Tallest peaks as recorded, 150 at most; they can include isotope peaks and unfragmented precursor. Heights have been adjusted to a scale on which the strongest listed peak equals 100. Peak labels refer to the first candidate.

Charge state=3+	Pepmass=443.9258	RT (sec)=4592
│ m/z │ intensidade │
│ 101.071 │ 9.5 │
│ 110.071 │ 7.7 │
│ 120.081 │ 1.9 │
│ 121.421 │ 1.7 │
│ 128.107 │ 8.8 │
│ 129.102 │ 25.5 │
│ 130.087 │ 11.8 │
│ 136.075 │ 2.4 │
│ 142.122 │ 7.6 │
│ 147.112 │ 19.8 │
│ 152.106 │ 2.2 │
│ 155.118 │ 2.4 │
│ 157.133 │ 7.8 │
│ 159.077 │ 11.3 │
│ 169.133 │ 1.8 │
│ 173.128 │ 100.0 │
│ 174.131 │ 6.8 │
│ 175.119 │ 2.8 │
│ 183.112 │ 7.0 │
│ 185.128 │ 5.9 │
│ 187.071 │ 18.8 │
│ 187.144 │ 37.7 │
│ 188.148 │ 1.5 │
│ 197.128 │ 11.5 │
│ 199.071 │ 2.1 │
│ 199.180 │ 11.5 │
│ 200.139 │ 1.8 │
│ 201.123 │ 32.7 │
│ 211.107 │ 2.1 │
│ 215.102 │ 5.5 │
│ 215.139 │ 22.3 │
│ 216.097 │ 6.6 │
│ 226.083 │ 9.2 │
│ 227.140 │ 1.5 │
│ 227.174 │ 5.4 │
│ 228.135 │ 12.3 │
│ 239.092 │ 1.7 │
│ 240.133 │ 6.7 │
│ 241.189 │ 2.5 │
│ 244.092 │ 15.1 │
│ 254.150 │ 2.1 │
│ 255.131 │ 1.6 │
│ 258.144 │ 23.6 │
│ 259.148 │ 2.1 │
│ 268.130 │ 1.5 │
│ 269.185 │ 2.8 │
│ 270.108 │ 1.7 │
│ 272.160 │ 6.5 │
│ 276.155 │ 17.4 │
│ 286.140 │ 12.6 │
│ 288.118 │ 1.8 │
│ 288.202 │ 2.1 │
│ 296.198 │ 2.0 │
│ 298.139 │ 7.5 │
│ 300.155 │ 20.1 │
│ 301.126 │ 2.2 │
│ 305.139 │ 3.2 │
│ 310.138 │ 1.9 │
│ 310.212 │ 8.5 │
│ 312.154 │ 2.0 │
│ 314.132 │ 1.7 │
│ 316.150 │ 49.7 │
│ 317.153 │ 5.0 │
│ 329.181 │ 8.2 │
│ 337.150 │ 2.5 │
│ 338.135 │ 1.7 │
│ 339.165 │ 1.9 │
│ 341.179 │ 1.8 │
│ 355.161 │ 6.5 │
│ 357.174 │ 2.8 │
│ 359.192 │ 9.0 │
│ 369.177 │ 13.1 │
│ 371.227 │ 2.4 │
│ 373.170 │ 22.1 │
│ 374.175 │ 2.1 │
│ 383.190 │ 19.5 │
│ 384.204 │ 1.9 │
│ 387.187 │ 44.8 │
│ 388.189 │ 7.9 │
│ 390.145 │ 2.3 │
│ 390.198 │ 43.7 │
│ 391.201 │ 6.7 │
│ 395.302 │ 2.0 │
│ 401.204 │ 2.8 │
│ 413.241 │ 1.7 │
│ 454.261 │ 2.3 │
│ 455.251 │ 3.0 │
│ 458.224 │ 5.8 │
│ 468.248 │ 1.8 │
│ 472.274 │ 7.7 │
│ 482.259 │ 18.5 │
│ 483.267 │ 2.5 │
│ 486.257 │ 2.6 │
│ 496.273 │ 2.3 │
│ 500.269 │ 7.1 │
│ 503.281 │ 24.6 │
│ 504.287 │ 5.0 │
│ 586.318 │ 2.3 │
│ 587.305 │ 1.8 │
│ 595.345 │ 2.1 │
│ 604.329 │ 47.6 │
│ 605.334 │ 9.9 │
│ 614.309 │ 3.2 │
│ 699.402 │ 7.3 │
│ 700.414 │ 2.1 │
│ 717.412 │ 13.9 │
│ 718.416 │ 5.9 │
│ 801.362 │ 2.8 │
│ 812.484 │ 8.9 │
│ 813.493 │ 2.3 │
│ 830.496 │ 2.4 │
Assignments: no assignments
Candidate: unidentified

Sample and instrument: Material from Hyphomicrobium sp. MC8b was analysed. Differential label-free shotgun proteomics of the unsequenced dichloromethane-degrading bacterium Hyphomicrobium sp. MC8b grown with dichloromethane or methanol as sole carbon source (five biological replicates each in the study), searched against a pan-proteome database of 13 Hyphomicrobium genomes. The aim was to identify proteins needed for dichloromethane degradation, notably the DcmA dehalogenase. The enzyme used for digestion was trypsin. The instrument used was Q Exactive HF.